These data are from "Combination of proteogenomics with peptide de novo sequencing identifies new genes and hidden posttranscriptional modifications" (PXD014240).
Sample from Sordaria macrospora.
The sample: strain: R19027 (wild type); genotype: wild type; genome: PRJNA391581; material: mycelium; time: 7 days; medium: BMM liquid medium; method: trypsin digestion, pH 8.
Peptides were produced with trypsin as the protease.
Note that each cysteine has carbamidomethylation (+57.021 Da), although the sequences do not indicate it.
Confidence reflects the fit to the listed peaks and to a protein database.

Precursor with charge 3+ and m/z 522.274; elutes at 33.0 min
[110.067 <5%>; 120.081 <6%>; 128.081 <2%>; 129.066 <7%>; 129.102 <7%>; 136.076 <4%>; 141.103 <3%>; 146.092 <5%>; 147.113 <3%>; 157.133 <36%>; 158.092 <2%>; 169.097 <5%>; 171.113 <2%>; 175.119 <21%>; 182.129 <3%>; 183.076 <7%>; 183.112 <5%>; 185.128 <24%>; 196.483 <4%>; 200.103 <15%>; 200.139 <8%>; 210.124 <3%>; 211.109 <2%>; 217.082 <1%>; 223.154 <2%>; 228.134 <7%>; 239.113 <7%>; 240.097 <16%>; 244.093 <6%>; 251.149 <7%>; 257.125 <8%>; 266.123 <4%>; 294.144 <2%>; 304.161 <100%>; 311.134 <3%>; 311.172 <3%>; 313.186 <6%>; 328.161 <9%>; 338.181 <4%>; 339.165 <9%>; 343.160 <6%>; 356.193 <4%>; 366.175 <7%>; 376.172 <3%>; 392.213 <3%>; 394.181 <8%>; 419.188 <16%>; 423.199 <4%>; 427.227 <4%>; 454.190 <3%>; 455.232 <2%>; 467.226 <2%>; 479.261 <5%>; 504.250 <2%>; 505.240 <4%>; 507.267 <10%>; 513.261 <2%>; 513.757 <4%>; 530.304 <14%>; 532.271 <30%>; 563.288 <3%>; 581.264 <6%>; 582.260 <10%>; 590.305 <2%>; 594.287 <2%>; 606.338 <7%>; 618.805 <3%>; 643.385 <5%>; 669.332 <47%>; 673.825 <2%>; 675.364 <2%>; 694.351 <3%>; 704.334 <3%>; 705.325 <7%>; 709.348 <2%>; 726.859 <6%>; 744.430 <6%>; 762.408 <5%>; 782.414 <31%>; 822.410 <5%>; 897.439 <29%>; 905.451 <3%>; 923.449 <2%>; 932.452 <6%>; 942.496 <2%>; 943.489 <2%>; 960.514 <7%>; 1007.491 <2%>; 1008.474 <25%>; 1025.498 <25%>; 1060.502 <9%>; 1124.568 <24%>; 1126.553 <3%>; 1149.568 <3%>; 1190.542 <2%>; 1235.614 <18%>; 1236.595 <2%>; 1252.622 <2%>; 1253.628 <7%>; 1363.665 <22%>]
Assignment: IAQQVQDLHLDER - near certain, 99%
Intensity explained: 63%
Cleavages seen: 11 of 12
Source protein: UDENN domain-containing protein (SMACR_09128, A0A8S8ZGG5)
Protein positions: 475-487
Organism: Sordaria macrospora
Observed mass: 1563.800 Da
Peak assignments:
  157.133 a_2
  158.092 y_1-NH3
  175.119 y_1
  185.128 b_2
  200.103 int AQ
  200.139 int QV-CO
  223.154 int LH-CO
  228.134 int QV
  244.093 int QD
  251.149 int LH
  257.125 int QQ
  304.161 y_2
  313.186 b_3
  328.161 int AQQ
  343.160 int VQD
  356.193 int QQV
  366.175 int DLH
  419.188 y_3
  427.227 int AQQV
  479.261 int DLHL
  504.250 y_8-H2O++
  532.271 y_4
  669.332 y_5
  782.414 y_6
  897.439 y_7
  1007.491 y_8-H2O
  1008.474 y_8-NH3
  1025.498 y_8
  1124.568 y_9
  1252.622 y_10
  1363.665 y_11-NH3
Probably mixed in: HQQLVSETINQIR (3+, m/z 522.62): b_2 266.123, b_3 394.181, b_4 507.267, y_4 530.304, b_5 606.338, y_5 643.385, y_6 744.430, b_7 822.410, y_8 960.514